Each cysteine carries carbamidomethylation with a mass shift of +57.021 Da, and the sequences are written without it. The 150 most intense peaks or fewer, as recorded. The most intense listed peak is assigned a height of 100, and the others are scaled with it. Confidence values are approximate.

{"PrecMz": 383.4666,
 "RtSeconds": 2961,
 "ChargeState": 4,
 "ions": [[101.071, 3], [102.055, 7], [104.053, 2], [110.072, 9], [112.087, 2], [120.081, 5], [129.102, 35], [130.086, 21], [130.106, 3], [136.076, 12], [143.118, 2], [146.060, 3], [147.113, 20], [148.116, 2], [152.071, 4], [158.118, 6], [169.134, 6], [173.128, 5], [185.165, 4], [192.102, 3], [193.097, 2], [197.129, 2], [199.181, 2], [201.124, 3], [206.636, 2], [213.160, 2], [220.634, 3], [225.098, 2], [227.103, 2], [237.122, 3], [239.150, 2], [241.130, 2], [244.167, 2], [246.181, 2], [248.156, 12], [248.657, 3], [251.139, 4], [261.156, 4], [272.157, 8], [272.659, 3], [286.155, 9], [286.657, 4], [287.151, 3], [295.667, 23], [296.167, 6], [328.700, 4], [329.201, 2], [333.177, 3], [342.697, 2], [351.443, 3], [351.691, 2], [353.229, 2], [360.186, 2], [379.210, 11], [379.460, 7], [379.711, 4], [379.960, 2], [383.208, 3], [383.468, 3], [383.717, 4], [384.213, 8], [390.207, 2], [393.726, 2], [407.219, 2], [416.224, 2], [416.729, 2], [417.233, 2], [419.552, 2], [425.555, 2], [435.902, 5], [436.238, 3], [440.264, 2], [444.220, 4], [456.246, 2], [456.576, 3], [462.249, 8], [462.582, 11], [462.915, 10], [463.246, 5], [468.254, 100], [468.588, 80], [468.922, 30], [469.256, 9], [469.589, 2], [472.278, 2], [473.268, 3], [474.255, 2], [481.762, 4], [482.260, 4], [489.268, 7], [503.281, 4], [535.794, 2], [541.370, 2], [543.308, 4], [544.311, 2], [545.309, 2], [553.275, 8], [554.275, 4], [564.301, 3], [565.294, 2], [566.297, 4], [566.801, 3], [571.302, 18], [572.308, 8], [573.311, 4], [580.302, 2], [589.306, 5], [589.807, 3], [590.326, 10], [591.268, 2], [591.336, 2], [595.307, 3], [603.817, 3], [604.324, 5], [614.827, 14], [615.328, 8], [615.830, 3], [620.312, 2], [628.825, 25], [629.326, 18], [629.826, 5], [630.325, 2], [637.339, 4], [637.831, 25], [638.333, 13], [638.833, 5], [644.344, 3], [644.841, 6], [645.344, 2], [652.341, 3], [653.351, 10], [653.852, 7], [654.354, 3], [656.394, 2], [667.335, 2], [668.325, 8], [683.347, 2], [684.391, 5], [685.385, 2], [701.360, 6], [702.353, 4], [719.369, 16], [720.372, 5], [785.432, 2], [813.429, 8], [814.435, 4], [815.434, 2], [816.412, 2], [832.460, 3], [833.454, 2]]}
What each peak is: 468.254 is y12³⁺; 468.588 is y12³⁺ iso1; 129.102 is y1-H2O; 468.922 is y12³⁺ iso2; 295.667 is y5²⁺; 130.086 is y1-NH3; 147.113 is y1; 571.302 is internal-PVRSM; 719.369 is y6; 462.582 is b12³⁺ iso1; 379.210 is parent-NH3⁴⁺; 653.351 is y11²⁺; 590.326 is y5; 462.915 is b12³⁺ iso2; 469.256 is y12³⁺ iso3; 462.249 is b12³⁺; 572.308 is internal-PVRSM iso1; 653.852 is y11²⁺ iso1; 379.460 is parent-NH3⁴⁺ iso1; 102.055 is immonium E; 701.360 is y6-H2O; 296.167 is y5²⁺ iso1; 644.841 is y11-NH3²⁺; 720.372 is y6 iso1; 684.391 is internal-PVRSMI; 463.246 is b12³⁺ iso3; 435.902 is y11³⁺; 573.311 is internal-PVRSM iso2; 379.711 is parent-NH3⁴⁺ iso2; 383.717 is parent⁴⁺ iso1; 444.220 is internal-ETRG; 644.344 is y11-H2O²⁺; 287.151 is y5-NH3²⁺; 832.460 is y7; 654.354 is y11²⁺ iso2; 603.817 is y10²⁺; 333.177 is y3; 595.307 is y10-NH3²⁺; 351.443 is y12⁴⁺; 130.106 is y1-H2O iso1; 383.468 is parent⁴⁺; 436.238 is y11³⁺ iso1; 645.344 is y11-NH3²⁺ iso1; 104.053 is immonium M; 351.691 is y12⁴⁺ iso1; 416.729 is y7²⁺; 417.233 is y7²⁺ iso1; 440.264 is internal-PVRS; 360.186 is y6²⁺; 112.087 is immonium R-NH3; 379.960 is parent-NH3⁴⁺ iso3; 353.229 is internal-PVR; 148.116 is y1 iso1
Suggested sequence: KPVRSMIETRGEK
ID confidence: confident, 99%
Modifications: none; Elemental formula: C64H115N21O20S; Calculated mass: 1529.8348 Da; Error: +1.6 ppm; Intensity explained: 57%; Protein: Signal recognition particle receptor subunit alpha (SRPRA, P08240); Taxon: Homo sapiens; Stretches of unproven order: R4-M6, T9-R10, G11-E12

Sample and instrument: The sample originates from Homo sapiens. Conditions of this sample: method: Q Exactive, LC-MS/MS. Protease for the digest: trypsin. Fragmentation method: HCD.